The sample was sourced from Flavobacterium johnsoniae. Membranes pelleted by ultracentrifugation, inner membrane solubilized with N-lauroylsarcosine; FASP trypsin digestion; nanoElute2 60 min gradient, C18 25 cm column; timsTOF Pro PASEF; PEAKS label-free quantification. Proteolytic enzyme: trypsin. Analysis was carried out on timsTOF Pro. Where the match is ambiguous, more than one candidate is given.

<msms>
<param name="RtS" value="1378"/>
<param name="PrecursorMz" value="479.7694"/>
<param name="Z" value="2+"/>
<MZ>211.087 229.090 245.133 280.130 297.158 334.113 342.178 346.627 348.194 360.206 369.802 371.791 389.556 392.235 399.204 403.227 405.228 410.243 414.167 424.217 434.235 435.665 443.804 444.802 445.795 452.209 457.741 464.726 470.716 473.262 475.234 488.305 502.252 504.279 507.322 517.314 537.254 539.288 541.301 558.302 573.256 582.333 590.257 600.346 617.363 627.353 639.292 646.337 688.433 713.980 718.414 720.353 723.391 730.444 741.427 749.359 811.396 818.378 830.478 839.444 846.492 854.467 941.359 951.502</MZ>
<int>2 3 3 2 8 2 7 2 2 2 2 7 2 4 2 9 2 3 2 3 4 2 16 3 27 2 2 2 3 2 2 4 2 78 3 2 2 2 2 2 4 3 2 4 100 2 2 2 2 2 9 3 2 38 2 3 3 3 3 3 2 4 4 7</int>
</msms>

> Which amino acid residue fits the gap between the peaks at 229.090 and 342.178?
They sit 113.088 apart, and that matches leucine or isoleucine (L/I) (residue mass 113.084).

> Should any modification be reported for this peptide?
No modifications to list.

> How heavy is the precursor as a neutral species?
Result 957.524 Da; calc: (m/z − 1.00728) × 2.

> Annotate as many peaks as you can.
403.227 y3 +VER
504.279 y4 +T
617.363 y5 +I
730.444 y6 +I
229.090 b2 +NN
342.178 b3 +I
600.346 y5-NH3
539.288 b5-NH3

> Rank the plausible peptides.
NNIITVER, probability 95%

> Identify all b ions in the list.
b2 and b3.

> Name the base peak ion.
The ion observed at m/z 617.363 is y5. It represents the last 5 residues (ITVER), charge 1+.

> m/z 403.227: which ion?
What appears at m/z 403.227 is y3, namely the last 3 residues (VER), charge 1+.